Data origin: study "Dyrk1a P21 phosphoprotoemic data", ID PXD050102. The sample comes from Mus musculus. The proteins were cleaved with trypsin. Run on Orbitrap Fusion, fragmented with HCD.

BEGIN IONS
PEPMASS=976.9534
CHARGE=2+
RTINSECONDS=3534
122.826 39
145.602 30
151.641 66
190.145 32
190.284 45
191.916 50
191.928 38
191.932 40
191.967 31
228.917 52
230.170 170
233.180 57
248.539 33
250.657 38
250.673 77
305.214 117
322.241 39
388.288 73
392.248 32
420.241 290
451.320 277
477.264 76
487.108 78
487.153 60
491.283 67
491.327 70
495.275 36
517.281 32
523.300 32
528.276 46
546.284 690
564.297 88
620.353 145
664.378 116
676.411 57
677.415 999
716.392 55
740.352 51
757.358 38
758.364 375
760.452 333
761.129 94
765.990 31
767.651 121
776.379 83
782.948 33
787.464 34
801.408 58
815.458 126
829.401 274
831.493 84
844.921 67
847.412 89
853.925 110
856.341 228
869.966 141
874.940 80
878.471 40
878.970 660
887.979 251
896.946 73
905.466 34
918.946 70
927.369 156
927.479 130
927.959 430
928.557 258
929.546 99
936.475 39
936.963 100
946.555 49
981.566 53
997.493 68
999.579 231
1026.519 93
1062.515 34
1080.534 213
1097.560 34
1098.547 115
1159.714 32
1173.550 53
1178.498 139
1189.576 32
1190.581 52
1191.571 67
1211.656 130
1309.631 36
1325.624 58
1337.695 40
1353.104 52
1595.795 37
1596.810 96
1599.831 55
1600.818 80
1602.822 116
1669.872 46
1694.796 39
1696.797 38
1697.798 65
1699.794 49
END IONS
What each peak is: 451.32 -> y1 +K[TMTpro], 677.42 -> y3 +PE, 1026.52 -> y6 +PAT[Phospho], 1097.56 -> y7 +A, 1309.63 -> y9 +PD, 420.24 -> b1 +[TMTpro]-D, 477.26 -> b2 +G, 856.34 -> b5 +S[Phospho]PD, 927.37 -> b6 +A, 760.45 -> y4-98, 831.49 -> y5-98, 999.58 -> y7-98, 1080.53 -> y7-17, 1211.66 -> y9-98, 546.28 -> b3-98, 758.36 -> b5-98, 829.40 -> b6-98, 997.49 -> b8-98, 1178.50 -> b9-98, 392.25 -> a1, 927.96 -> precursor-98(2+), 305.21 -> cleaved tag
Peptide call: [TMTpro]-DGS[Phospho]PDAPAT[Phospho]PEK[TMTpro]
Confidence: 0.99
Mods: a TMTpro tag on the N-terminus, phosphorylation on S3, phosphorylation on T9 and a TMTpro tag on K12
Calculated mass: 1951.8827 Da
Error: +4.9 ppm
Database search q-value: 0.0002
Source protein: Microtubule-associated protein 2 (Map2, P20357)
Taxon: Mus musculus
Observed mass: 1951.892 Da
Order taken from the database: P4-D5, P7-T9, P10-E11